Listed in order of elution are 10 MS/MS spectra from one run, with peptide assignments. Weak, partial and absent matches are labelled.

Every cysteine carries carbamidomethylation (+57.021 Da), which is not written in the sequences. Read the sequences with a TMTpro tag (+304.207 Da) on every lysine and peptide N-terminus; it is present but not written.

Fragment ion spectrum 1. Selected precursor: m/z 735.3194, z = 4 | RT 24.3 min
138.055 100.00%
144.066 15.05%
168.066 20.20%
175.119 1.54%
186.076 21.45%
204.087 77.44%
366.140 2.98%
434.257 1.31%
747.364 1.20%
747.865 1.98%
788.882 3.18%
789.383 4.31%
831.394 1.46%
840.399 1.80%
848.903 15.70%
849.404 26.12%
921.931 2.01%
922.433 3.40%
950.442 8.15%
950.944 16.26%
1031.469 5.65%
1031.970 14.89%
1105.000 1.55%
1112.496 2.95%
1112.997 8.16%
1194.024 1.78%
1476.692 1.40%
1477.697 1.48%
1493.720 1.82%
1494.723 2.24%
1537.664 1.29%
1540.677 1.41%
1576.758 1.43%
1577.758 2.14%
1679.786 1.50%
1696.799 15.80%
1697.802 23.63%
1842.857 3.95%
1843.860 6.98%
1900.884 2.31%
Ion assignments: 138.055 is ox HexNAc fragment, 144.066 is ox HexNAc fragment, 168.066 is ox HexNAc-2H2O, 175.119 is y1, 186.076 is ox HexNAc-H2O, 204.087 is ox HexNAc, 366.140 is ox HexHexNAc, 434.257 is b1, 747.364 is Y0(2+), 747.865 is Y0(2+) 13C, 848.903 is Y1(2+), 849.404 is Y1(2+) 13C, 921.931 is Y1+Fuc(2+), 922.433 is Y1+Fuc(2+) 13C, 950.442 is b5-H2O, 1031.469 is Y3(2+), 1112.496 is Y4(2+), 1493.720 is Y0, 1494.723 is Y0 13C, 1696.799 is Y1, 1697.802 is Y1 13C, 1842.857 is Y1+Fuc, 1843.860 is Y1+Fuc 13C
First choice: EEQYN(HexNAc4Hex3Fuc1)STYR
Confidence: fairly high
Mass error: +0.9 ppm

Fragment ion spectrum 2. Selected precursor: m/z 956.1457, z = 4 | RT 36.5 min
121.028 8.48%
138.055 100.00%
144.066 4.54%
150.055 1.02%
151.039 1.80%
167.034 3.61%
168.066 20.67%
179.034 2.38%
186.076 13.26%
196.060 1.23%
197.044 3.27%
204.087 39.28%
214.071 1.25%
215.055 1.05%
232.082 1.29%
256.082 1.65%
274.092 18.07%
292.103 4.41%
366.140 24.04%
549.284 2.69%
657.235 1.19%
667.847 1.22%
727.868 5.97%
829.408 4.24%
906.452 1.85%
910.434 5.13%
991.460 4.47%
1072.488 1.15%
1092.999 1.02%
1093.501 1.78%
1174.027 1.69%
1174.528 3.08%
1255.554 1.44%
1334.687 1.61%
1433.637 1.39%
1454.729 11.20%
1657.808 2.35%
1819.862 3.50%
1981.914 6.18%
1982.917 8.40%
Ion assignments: no assignments
First choice: no peptide assigned

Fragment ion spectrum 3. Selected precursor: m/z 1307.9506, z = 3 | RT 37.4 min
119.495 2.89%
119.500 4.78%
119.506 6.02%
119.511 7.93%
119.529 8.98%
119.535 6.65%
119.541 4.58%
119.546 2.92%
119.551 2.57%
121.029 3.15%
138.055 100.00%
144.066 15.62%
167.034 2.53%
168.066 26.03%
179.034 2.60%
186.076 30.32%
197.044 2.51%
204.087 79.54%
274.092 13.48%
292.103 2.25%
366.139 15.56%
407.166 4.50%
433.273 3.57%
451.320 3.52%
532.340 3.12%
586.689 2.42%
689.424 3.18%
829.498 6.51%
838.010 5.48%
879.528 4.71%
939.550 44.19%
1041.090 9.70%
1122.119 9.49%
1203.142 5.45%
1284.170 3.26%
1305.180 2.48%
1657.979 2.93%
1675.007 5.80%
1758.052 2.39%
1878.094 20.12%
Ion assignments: 138.055 is ox HexNAc fragment, 144.066 is ox HexNAc fragment, 168.066 is ox HexNAc-2H2O, 186.076 is ox HexNAc-H2O, 204.087 is ox HexNAc, 274.092 is ox NeuAc-H2O, 292.103 is ox NeuAc, 366.139 is ox HexHexNAc, 433.273 is b1, 451.320 is y1, 532.340 is b2, 689.424 is y3, 838.010 is Y0(2+), 939.550 is Y1(2+), 1041.090 is Y2(2+), 1122.119 is Y3(2+), 1203.142 is Y4(2+), 1284.170 is Y5(2+), 1675.007 is Y0, 1878.094 is Y1
First choice: QVIQN(HexNAc5Hex4NeuAc2)VTHK selected as M+1
Confidence: fairly high

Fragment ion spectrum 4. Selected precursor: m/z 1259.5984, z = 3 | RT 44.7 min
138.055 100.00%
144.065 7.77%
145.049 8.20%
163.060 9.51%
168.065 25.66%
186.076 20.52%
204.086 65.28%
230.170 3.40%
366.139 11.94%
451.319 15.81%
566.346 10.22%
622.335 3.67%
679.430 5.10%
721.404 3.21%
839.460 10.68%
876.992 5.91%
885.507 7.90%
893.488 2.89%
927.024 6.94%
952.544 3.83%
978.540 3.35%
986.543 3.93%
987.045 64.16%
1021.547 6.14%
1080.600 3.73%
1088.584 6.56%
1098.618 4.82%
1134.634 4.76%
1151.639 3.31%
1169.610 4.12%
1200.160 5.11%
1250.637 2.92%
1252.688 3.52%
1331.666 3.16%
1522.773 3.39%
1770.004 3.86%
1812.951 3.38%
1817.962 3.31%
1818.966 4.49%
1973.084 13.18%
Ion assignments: no assignments
First choice: no peptide assigned

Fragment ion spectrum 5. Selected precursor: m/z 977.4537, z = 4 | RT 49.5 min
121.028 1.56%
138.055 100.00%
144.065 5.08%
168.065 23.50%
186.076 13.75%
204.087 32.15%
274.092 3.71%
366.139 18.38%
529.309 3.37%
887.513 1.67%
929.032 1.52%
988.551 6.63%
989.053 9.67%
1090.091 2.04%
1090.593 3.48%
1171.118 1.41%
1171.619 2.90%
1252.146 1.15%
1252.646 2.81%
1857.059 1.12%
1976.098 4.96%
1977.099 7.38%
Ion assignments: no assignments
First choice: unknown

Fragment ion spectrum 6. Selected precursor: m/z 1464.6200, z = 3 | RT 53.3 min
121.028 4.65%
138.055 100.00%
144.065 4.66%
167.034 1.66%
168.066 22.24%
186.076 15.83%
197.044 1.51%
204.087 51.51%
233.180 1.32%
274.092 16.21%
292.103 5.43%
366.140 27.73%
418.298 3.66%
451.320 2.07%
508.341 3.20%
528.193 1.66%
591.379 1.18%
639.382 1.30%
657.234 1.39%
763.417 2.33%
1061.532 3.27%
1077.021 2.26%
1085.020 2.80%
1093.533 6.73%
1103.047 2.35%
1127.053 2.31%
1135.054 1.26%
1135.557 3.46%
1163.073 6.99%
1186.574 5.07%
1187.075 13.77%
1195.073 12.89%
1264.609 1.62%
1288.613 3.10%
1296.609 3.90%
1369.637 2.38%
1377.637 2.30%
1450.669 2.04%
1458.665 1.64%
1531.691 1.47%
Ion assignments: 138.055 is ox HexNAc fragment, 144.065 is ox HexNAc fragment, 168.066 is ox HexNAc-2H2O, 186.076 is ox HexNAc-H2O, 204.087 is ox HexNAc, 274.092 is ox NeuAc-H2O, 292.103 is ox NeuAc, 366.140 is ox HexHexNAc, 418.298 is b1, 451.320 is y1, 508.341 is y2, 528.193 is ox Hex2HexNAc, 639.382 is y3, 657.234 is ox HexHexNAcNeuAc, 763.417 is b4, 1187.075 is Y1(2+), 1288.613 is Y2(2+), 1369.637 is Y3(2+), 1450.669 is Y4(2+), 1531.691 is b10
First choice: ISEENETTCYMGK carrying about 2222 Da of N-glycan of unsettled composition
Confidence: fairly high

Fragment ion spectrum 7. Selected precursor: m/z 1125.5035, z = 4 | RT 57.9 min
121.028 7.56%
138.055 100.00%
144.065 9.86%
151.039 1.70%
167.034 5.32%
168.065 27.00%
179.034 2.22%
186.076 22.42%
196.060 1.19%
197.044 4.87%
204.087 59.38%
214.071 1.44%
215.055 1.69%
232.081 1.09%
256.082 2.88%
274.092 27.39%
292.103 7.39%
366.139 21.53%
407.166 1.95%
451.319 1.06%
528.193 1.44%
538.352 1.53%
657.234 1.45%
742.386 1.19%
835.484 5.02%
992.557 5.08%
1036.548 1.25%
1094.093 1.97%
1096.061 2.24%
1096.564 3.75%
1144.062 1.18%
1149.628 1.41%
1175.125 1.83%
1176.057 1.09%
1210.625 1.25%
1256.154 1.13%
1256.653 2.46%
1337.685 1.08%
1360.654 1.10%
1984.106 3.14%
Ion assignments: 138.055 is ox HexNAc fragment, 144.065 is ox HexNAc fragment, 168.065 is ox HexNAc-2H2O, 186.076 is ox HexNAc-H2O, 204.087 is ox HexNAc, 366.139 is ox HexHexNAc, 451.319 is y1, 528.193 is ox Hex2HexNAc, 538.352 is y2, 835.484 is y5, 992.557 is Y1(2+), 1094.093 is Y2(2+), 1175.125 is Y3(2+), 1256.154 is Y4(2+), 1256.653 is Y4(2+) 13C, 1984.106 is Y1
First choice: NETLALPAESK plus an N-glycan near 2718 Da; its composition is open
Confidence: fairly high

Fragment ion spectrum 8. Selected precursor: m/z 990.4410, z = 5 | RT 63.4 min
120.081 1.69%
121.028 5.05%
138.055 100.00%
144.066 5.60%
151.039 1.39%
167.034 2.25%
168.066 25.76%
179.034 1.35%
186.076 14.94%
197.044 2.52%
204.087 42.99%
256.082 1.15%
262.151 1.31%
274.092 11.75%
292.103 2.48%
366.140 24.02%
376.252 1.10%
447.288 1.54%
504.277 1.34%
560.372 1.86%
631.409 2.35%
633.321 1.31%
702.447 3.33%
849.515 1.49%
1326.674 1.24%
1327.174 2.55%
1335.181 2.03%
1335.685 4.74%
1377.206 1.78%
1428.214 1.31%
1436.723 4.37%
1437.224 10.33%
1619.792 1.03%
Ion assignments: 120.081 is imm F, 138.055 is ox HexNAc fragment, 144.066 is ox HexNAc fragment, 168.066 is ox HexNAc-2H2O, 186.076 is ox HexNAc-H2O, 204.087 is ox HexNAc, 262.151 is y2, 274.092 is ox NeuAc-H2O, 292.103 is ox NeuAc, 366.140 is ox HexHexNAc, 376.252 is b1, 447.288 is b2, 504.277 is y4, 560.372 is b3, 631.409 is b4, 633.321 is y5, 702.447 is b5, 849.515 is b6, 1335.181 is Y0(2+), 1335.685 is Y0(2+) 13C, 1436.723 is Y1(2+), 1437.224 is Y1(2+) 13C
First choice: AALAAFNAQNN(HexNAc5Hex6NeuAc1)GSNFQLEEISR
Confidence: fairly high
Mass error: +1.3 ppm

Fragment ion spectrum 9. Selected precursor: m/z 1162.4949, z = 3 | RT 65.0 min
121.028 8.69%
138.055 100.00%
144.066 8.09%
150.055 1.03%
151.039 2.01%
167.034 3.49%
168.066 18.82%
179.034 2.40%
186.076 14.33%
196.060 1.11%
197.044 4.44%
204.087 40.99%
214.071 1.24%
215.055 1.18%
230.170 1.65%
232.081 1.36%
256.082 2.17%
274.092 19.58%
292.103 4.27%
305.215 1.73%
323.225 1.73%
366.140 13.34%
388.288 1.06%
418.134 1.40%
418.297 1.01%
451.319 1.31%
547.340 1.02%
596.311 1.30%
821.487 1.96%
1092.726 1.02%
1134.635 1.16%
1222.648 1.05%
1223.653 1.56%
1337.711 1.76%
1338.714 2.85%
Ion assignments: no assignments
First choice: unknown

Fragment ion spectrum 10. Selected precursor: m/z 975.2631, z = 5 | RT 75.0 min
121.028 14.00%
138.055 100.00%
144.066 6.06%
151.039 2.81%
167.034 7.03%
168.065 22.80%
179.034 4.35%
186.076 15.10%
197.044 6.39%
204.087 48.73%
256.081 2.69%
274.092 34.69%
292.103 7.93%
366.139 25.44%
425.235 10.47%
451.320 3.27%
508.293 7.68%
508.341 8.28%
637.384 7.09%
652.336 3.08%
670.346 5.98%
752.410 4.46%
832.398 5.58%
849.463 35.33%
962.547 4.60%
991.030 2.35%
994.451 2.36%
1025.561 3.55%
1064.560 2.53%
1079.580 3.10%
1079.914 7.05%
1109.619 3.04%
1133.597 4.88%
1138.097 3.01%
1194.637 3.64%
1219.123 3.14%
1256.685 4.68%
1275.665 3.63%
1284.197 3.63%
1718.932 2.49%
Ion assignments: no assignments
First choice: no confident match

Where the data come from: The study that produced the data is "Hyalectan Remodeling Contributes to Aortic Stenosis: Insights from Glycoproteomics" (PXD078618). The sample was prepared from Homo sapiens. Sample details: material: aortic valve leaflet; extract: guanidine HCl extract, glycopeptide enriched (HILIC-Z); multiplexed groups: control valve, noncalcified and calcified regions of diseased valve, pooled reference. Proteolytic enzyme: trypsin. Precursors were fragmented using HCD; instrument: Orbitrap Ascend.